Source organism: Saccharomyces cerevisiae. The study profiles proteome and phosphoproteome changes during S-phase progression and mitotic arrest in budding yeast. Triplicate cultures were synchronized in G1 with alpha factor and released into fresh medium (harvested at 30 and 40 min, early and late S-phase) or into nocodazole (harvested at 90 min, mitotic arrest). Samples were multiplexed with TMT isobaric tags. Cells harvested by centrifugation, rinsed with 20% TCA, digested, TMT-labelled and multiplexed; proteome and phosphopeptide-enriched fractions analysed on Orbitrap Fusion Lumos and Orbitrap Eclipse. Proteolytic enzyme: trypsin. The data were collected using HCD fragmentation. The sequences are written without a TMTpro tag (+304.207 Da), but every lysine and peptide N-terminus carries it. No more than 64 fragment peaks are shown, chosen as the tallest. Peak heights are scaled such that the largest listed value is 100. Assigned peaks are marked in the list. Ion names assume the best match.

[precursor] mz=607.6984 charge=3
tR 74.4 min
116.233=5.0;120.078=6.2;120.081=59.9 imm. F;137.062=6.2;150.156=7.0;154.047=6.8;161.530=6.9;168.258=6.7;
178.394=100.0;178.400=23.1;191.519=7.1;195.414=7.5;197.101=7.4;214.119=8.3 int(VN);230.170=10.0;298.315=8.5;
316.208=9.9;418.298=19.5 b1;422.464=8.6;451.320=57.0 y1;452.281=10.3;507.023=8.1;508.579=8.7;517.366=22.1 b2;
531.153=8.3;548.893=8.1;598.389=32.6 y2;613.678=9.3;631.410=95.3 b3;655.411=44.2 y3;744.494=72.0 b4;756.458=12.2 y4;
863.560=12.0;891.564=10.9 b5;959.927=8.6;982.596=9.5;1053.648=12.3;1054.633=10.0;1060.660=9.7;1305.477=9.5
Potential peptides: {"LVNLFSSTGFK": 0.99}
Modifications: only the fixed ones
Monoisotopic mass: 1820.0693 Da
Explained intensity: 55%
Backbone bonds with an ion: 9 of 10
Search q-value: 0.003
Protein's organism: Saccharomyces cerevisiae
Measured neutral mass: 1820.073 Da